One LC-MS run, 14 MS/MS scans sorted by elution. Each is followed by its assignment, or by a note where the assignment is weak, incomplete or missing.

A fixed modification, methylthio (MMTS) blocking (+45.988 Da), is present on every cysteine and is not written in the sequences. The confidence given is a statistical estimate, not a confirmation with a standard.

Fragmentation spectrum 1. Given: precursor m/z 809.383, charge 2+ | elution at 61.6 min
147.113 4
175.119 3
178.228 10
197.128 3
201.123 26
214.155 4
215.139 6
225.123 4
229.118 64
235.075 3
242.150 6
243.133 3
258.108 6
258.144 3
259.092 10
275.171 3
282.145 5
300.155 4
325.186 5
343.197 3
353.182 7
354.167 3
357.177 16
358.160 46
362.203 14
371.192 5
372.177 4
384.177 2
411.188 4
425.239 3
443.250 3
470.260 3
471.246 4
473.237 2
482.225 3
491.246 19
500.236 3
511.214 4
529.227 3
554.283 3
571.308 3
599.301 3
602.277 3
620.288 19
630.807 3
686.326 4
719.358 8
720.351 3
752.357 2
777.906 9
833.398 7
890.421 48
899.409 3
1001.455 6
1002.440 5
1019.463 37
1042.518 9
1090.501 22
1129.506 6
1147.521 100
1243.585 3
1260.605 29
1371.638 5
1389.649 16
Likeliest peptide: VEQ(+0.98)LGAEGNVEESQK
Confidence: almost certain
Ion assignments:
y1 147.113
a2 201.123
internal-Q(+0.98)L-CO 215.139
b2 229.118
internal-LGA 242.150
internal-Q(+0.98)L 243.133
internal-GAE 258.108
y2-NH3 258.144
internal-EQ(+0.98) 259.092
y2 275.171
internal-Q(+0.98)LG 300.155
internal-EQ(+0.98)L-H2O 354.167
b3 358.160
y3 362.203
internal-Q(+0.98)LGA 371.192
internal-EQ(+0.98)L 372.177
a4 443.250
b4 471.246
y4-H2O 473.237
y4 491.246
a6 571.308
b6 599.301
y5-H2O 602.277
y5 620.288
y12++ 630.807
y13-H2O++ 686.326
y6 719.358
y7 833.398
y8 890.421
b9 899.409
y9-H2O 1001.455
y9-NH3 1002.440
y9 1019.463
y10 1090.501
y11-H2O 1129.506
y11 1147.521
y12-NH3 1243.585
y12 1260.605
y13-H2O 1371.638
y13 1389.649

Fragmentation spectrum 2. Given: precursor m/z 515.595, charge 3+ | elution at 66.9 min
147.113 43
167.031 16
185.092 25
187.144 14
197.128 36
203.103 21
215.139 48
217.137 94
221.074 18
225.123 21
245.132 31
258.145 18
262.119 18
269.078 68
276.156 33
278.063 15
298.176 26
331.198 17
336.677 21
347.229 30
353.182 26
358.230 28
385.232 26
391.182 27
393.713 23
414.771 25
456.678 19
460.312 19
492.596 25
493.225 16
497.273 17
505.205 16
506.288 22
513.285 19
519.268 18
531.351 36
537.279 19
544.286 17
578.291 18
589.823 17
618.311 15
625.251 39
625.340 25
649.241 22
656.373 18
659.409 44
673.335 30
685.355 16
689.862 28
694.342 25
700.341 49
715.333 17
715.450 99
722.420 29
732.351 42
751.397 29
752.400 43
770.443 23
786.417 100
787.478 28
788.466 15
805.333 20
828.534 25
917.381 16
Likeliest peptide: ANHTIYINNLN(+0.98)EK
Confidence: highly likely
Ion assignments:
y1 147.113
y2-H2O 258.145
y2 276.156
y3 391.182
b5-H2O 519.268
b5 537.279
y5 618.311
b6 700.341
y6-NH3 715.333
y6 732.351

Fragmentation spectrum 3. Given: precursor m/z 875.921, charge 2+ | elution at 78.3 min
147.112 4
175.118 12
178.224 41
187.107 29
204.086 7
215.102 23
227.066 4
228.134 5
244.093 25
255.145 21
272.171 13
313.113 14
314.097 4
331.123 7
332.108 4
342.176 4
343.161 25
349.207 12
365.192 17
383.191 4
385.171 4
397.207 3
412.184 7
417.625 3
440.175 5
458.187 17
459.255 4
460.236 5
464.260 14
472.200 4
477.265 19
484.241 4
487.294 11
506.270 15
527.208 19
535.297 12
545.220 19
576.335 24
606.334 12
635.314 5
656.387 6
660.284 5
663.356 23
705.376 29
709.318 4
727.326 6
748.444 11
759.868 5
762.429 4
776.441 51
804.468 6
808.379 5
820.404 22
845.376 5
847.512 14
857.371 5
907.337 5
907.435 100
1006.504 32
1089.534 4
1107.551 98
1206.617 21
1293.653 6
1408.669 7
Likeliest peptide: DVQDSVTVSN(+0.98)EVQTTK
Confidence: almost certain
Ion assignments:
y1 147.112
a2 187.107
b2 215.102
internal-VQ 228.134
internal-QD 244.093
internal-QDS-H2O 313.113
internal-SN(+0.98)E-H2O 314.097
internal-QDS 331.123
internal-SN(+0.98)E 332.108
b3 343.161
y3 349.207
b4-H2O 440.175
b4 458.187
y4-H2O 459.255
y4-NH3 460.236
internal-N(+0.98)EVQ 472.200
y4 477.265
b5-H2O 527.208
b5 545.220
y5 576.335
y6 705.376
b7-H2O 727.326
y14-H2O++ 759.868
y7 820.404
y8 907.435
y9 1006.504
y10-H2O 1089.534
y10 1107.551
y11 1206.617
y12 1293.653
y13 1408.669

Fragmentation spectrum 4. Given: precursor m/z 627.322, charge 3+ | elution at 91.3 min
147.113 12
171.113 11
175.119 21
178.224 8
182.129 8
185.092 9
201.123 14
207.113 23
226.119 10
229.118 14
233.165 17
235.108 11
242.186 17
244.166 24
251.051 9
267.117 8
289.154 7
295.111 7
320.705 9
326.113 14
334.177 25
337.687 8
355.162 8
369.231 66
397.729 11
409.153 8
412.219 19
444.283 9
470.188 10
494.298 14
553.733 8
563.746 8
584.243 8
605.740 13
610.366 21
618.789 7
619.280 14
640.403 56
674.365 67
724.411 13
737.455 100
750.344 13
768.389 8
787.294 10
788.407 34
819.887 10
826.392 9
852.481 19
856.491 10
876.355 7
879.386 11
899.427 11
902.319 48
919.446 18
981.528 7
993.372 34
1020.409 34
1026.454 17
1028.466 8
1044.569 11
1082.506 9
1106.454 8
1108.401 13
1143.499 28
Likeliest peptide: LKPQEN(+0.98)GMEDPPVSLPK
Confidence: highly likely
Ion assignments:
y1 147.113
b2 242.186
y2 244.166
y6++ 320.705
internal-PQE 355.162
y7++ 369.231
y4 444.283
internal-PQEN(+0.98) 470.188
internal-PPVSL 494.298
y6 640.403
y7 737.455
b7 768.389
y15++ 819.887
y8 852.481
b8 899.427
y9 981.528
b9 1028.466
b10 1143.499

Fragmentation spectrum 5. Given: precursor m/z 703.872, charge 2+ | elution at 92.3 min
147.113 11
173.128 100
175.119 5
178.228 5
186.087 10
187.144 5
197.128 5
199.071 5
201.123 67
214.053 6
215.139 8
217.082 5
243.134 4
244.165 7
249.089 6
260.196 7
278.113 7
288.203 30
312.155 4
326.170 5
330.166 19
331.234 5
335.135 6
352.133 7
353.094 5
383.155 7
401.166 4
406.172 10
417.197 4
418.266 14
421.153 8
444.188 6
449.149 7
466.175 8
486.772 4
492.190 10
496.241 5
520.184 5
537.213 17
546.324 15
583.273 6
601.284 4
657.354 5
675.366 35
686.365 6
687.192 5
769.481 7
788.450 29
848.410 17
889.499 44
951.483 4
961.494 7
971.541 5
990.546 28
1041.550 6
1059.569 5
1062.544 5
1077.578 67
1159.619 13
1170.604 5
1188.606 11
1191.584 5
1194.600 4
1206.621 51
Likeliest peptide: SLESTTLQ(+0.98)QSALK
Confidence: almost certain
Ion assignments:
y1 147.113
a2 173.128
internal-TL-CO 187.144
internal-TL-H2O 197.128
internal-ES-H2O 199.071
b2 201.123
internal-TL 215.139
internal-ES 217.082
internal-LE 243.134
y2 260.196
b3-H2O 312.155
b3 330.166
y3 331.234
b4 417.197
y4 418.266
y9-H2O++ 486.772
y5 546.324
b6-H2O 601.284
y6-H2O 657.354
y6 675.366
y7 788.450
y8 889.499
y9 990.546
y10-H2O 1059.569
y10 1077.578
y11-H2O 1188.606
y11 1206.621

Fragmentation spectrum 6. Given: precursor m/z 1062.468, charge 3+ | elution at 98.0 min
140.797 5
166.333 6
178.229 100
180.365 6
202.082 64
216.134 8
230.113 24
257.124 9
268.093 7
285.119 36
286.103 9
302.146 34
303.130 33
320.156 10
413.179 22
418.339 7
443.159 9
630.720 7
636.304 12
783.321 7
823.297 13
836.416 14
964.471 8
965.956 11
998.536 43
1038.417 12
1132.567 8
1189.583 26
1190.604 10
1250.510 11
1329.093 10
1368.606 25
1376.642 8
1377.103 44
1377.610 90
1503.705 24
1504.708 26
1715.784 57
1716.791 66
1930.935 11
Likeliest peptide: SNTQPSSCSSEVSKPDGAGEGPAQSLTEQMK isolated at M+2
Confidence: highly likely
Ion assignments:
b2 202.082
internal-SK 216.134
internal-TQ 230.113
b3-H2O 285.119
b3-NH3 286.103
b3 303.130
b4-H2O 413.179
y5 636.304
b15++ 783.321
y7 836.416
y8 964.471
y19++ 965.956
y10 1132.567
y11 1189.583
y27-NH3++ 1368.606
y27++ 1377.103
y27++ M+1 1377.610
y15 1503.705
y15 M+1 1504.708
y17 1715.784
y17 M+1 1716.791
y19 1930.935

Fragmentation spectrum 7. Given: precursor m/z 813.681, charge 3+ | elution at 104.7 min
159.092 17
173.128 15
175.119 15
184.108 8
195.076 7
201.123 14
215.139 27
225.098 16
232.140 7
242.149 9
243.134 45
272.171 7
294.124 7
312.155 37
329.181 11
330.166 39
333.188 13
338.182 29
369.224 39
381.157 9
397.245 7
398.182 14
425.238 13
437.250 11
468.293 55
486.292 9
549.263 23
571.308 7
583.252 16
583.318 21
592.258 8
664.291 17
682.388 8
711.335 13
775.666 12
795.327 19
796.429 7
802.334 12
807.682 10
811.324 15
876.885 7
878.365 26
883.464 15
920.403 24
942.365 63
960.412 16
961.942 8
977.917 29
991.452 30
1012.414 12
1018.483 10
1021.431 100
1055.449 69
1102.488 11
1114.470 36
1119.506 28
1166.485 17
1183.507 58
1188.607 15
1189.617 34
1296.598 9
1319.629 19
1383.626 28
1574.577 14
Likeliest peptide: NPWSDSESDVSSNESNVDVPPR plus a sodium ion in place of a proton (+21.982 Da), site not determined
Confidence: highly likely
Ion assignments:
imm(W) 159.092
y1 175.119
a2 184.108
b2-NH3 195.076
y2 272.171
internal-DVP 312.155
y6-NH3++ 333.188
y3 369.224
b3-NH3 381.157
b3 398.182
y4 468.293
y5 583.318
y6 682.388
y21+++ 775.666
y7 796.429
precursor-H2O+++ 807.682
y16++ 876.885
y8 883.464
y17++ 920.403
y18++ 977.917
y19++ 1021.431
y20++ 1114.470

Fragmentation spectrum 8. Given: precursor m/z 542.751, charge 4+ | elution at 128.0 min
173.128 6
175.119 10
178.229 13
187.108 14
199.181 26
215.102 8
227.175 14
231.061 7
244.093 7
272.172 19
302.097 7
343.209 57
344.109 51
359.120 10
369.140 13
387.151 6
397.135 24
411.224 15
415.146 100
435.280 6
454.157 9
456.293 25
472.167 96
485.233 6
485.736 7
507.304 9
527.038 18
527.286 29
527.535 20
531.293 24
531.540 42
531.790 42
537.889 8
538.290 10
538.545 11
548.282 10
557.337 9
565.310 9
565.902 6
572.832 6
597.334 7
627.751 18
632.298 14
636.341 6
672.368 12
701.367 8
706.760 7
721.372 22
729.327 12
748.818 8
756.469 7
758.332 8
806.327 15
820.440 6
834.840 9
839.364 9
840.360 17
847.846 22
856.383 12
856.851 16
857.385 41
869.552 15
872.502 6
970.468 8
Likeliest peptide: AKGEEQDFPVDLEDTIAPR, carrying a calcium ion in place of two protons (+37.947 Da) at an undetermined site
Confidence: highly likely
Ion assignments:
y1 175.119
y2 272.172
y3 343.209
internal-EEQ-H2O 369.140
internal-EEQ 387.151
y4 456.293
y5 557.337
b11++ 627.751
y11++ 632.298
y6 672.368
b13++ 748.818
b7 758.332
b14++ 806.327
b15-H2O++ 847.846
b15++ 856.851

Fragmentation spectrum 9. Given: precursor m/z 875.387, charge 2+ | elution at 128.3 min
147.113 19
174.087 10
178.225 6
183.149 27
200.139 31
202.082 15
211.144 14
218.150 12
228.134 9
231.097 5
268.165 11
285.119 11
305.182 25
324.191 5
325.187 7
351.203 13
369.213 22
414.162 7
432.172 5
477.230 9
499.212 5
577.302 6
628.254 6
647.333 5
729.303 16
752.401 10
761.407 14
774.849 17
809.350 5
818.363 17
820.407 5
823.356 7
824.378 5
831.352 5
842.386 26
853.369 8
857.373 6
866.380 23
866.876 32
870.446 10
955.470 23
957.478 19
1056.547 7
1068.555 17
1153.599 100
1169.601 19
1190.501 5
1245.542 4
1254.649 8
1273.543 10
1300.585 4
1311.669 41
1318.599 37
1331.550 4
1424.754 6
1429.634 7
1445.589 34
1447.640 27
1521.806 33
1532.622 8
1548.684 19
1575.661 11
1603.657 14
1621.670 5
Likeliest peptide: NSTECTLILTEGDSAK with a sodium ion in place of a proton (+21.982 Da); the site is not settled
Confidence: highly likely
Ion assignments:
y1 147.113
a2 174.087
y2-H2O 200.139
b2 202.082
y2 218.150
internal-TE 231.097
b3-H2O 285.119
y3 305.182
b4-H2O 414.162
b4 432.172
y5 477.230
y6 628.254
y7 729.303
y14++ 774.849
y15++ 818.363
y8-H2O 824.378
y8 842.386
precursor-H2O++ 866.380
precursor-NH3++ 866.876
y9 955.470
y10 1068.555
y11 1169.601
a11 1245.542
b11 1273.543
y12-H2O 1300.585
y12 1318.599
y13-H2O 1429.634
b13 1445.589
y13 1447.640
b14 1532.622
y14 1548.684
a15 1575.661
b15 1603.657

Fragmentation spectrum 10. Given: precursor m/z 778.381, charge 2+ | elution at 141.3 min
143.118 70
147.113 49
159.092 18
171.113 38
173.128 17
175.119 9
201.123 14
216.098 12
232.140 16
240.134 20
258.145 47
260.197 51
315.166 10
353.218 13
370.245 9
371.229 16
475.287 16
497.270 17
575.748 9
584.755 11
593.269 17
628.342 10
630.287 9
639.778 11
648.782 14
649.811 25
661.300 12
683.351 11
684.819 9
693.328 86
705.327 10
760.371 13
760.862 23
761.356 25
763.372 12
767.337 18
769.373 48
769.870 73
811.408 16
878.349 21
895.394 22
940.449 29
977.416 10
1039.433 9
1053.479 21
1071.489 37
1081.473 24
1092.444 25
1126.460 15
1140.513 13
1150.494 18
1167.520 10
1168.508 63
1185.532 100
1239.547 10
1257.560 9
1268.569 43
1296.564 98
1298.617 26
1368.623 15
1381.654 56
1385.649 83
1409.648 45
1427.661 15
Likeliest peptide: GISLNMEQWSQLK + a sodium ion in place of a proton (+21.982 Da) (site open)
Confidence: highly likely
Ion assignments:
a2 143.118
y1 147.113
imm(W) 159.092
b2 171.113
internal-IS-CO 173.128
internal-IS 201.123
internal-SQ 216.098
b3-H2O 240.134
b3 258.145
y2 260.197
internal-SLN 315.166
b4-H2O 353.218
y3-H2O 370.245
b4 371.229
y4 475.287
y9-NH3++ 584.755
y9++ 593.269
y10++ 649.811
y11-NH3++ 684.819
y11++ 693.328
b7 767.337
precursor-H2O++ 769.373
precursor-NH3++ 769.870
b8 895.394
y7 940.449
y8-H2O 1053.479
y8 1071.489
b9 1081.473
a10 1140.513
b10-H2O 1150.494
y9-H2O 1167.520
b10 1168.508
y9 1185.532
a11 1268.569
b11 1296.564
y10 1298.617
y11-NH3 1368.623
a12 1381.654
y11 1385.649
b12 1409.648

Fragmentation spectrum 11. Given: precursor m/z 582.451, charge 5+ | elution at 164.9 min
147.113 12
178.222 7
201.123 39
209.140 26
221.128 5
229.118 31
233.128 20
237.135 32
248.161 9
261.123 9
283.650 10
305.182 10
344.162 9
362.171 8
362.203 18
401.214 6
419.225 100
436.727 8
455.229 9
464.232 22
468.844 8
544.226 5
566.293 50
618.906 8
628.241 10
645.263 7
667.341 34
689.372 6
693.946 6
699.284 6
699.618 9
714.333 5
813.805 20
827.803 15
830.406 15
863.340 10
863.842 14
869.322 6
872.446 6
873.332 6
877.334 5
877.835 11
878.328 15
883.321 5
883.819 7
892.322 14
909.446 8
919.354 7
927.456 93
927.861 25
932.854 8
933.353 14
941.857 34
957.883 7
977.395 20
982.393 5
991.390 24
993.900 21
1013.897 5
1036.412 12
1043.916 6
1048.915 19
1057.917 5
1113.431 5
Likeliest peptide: unassigned

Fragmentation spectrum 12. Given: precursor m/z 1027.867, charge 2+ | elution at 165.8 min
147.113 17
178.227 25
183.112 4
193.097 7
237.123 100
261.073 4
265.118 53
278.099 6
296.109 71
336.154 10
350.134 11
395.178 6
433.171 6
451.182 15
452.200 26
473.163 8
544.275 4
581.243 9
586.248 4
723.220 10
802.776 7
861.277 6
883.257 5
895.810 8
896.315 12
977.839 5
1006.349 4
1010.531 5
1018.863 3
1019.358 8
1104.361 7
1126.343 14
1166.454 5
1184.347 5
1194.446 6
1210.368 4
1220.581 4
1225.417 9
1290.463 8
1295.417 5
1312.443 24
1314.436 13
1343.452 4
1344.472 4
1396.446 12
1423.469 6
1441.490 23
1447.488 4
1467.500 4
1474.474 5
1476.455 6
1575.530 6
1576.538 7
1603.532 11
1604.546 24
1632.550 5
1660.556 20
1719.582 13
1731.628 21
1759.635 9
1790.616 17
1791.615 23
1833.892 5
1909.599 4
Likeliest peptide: TYADYESVNECMEGVCK plus a sodium ion in place of a proton (+21.982 Da), site not determined
Confidence: highly likely
Ion assignments:
y1 147.113
a2 237.123
b2 265.118
y2-H2O 278.099
y2 296.109
b3 336.154
internal-YAD 350.134
y3 395.178
b4-H2O 433.171
b4 451.182
y4 452.200
y5 581.243
y13++ 802.776
y7 861.277
y15++ 895.810
y15++ M+1 896.315
precursor-H2O++ 1018.863
precursor-NH3++ 1019.358
y9 1104.361
a10 1166.454
b10 1194.446
y11 1290.463
b11 1343.452
y12-H2O 1423.469
y12 1441.490
a13 1575.530
a13 M+1 1576.538
b13 1603.532
y13 1604.546
a14 1632.550
b14 1660.556
y14 1719.582
a15 1731.628
b15 1759.635
y15 1790.616
y15 M+1 1791.615

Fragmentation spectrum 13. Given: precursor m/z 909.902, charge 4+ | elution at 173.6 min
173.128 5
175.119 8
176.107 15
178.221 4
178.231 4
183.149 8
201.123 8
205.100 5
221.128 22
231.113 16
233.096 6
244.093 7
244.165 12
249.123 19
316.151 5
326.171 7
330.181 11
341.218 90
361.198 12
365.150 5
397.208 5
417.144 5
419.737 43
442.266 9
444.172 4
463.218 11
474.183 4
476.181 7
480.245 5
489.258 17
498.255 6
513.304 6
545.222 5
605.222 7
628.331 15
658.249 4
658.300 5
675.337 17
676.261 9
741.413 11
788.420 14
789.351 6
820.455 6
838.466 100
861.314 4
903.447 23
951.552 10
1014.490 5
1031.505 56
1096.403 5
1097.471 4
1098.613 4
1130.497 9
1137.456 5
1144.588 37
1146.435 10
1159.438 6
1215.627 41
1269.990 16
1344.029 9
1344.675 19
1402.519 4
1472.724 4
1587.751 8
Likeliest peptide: FTVDLDSDEDFSGLDEKDEDEDFLPLDATPPK plus a sodium ion in place of a proton (+21.982 Da), site not determined
Confidence: about even
Ion assignments:
internal-TV-CO 173.128
internal-TV 201.123
a2 221.128
b2-H2O 231.113
y2 244.165
b2 249.123
internal-TVD 316.151
internal-PLD 326.171
b3-H2O 330.181
y3 341.218
internal-PLDA 397.208
y8++ 419.737
y4 442.266
b4 463.218
internal-PLDAT 498.255
y5 513.304
y6 628.331
y7 741.413
y8-H2O 820.455
y8 838.466
y9 951.552
y10 1098.613
b10 1137.456
b22++ 1269.990

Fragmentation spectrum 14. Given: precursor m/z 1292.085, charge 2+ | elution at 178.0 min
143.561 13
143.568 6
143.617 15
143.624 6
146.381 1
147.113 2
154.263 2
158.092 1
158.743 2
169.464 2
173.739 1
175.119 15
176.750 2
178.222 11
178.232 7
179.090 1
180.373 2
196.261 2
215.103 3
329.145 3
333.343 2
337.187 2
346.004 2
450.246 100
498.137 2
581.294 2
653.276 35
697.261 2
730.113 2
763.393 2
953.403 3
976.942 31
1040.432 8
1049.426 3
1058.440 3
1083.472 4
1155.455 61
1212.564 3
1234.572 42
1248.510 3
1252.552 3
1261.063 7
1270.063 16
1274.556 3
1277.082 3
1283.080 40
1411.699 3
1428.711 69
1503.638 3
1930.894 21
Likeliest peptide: DVTSLDWNSDGTLLATGSYDGFAR with a sodium ion in place of a proton (+21.982 Da); the site is not settled
Confidence: about even
Ion assignments:
y1-NH3 158.092
y1 175.119
b2 215.103
y4 450.246
b6 653.276
b8 953.403
b9 1040.432
b10 1155.455
y23++ 1234.572
precursor-H2O++ 1283.080
y14 1428.711
y18 1930.894

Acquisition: The sample analysed here came from Mus musculus. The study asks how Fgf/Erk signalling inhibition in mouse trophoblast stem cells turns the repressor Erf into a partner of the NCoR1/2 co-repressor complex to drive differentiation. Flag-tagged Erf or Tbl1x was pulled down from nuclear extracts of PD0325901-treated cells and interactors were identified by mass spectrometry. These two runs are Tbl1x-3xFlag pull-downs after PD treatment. The sample: strain: TSGFP trophoblast stem cell line; material: trophoblast stem cells; genotype: Tbl1x-3xFlag overexpression; treatment: PD0325901; dose: 3 µM; extract: anti-FLAG co-immunoprecipitation of nuclear extract, on-bead digest; method: Orbitrap Fusion Lumos. Protease for the digest: trypsin. The experiment used HCD for fragmentation.